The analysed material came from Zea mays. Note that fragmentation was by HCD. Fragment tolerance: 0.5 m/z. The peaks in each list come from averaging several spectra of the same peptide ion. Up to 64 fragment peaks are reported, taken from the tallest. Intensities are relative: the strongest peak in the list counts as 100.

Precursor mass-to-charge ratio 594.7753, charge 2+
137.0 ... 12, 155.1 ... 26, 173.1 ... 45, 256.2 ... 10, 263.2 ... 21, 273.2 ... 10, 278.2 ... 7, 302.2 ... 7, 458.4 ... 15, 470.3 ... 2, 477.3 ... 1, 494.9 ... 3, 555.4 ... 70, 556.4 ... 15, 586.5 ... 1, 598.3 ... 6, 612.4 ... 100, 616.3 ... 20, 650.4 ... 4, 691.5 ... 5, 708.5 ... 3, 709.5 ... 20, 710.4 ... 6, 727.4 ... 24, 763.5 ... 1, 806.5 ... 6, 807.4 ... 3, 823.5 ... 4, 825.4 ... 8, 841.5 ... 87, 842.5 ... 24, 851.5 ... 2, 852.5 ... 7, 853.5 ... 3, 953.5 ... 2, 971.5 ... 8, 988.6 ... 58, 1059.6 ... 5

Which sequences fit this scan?
* EAFDNGPWPR, 99%

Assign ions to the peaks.
173.1,a2
458.4,y3
494.9,y8++
555.4,y4
556.4,y4 13C
612.4,y5
616.3,b6-H2O
708.5,y6-H2O
709.5,y6-NH3
710.4,y6-NH3 13C
823.5,y7-H2O
841.5,y7
842.5,y7 13C
971.5,y8-NH3
988.6,y8
1059.6,y9

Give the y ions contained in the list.
y3, y4, y5, y7, y8 and y9.

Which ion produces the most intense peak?
The signal at m/z 612.4 corresponds to y5, namely the last 5 residues (GPWPR), charge 1+.